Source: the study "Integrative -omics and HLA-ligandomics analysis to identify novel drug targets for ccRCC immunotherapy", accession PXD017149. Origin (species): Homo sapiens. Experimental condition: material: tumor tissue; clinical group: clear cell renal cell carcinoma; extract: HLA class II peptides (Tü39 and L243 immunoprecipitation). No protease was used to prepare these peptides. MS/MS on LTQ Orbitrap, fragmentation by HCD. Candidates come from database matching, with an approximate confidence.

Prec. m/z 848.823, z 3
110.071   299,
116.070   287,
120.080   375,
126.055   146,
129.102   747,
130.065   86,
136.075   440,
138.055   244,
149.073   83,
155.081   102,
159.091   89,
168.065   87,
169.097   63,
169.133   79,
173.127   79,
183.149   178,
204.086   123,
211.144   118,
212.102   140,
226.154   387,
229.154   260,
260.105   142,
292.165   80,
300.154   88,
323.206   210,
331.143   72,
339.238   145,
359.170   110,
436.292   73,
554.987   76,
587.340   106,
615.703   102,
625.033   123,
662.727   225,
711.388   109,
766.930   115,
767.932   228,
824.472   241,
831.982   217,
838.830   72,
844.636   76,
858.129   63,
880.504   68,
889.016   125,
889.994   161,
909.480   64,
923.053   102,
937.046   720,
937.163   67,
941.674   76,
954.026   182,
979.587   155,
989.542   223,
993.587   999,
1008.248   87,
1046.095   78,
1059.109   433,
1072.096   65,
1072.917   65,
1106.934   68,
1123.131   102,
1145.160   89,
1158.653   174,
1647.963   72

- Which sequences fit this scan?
  LPKPPKPVSKMRMATPLLMQALP
Reliability: 0.99

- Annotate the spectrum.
  - 993.587: b18++
- 937.046: b17++
- 1059.109: b19++
- 116.070: y1
- 229.154: y2
- 831.982: b15++
- 323.206: int. PKP
- 183.149: a2
- 1158.653: b21++
- 339.238: b3
- 211.144: b2
- 1123.131: b20++
- 436.292: b4
- 331.143: int. MQA
- 880.504: b16++

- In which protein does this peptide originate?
  HLA class II histocompatibility antigen gamma chain (CD74, P04233), residues 97 to 119.

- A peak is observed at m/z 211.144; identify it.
  The peak at m/z 211.144 belongs to b2, i.e. the first 2 residues (LP), charge 1+.

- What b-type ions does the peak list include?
  b2, b3, b4, b15, b16, b17, b18, b19, b20 and b21.

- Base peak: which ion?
  The signal at m/z 993.587 corresponds to b18++, namely the first 18 residues (LPKPPKPVSKMRMATPLL), charge 2+.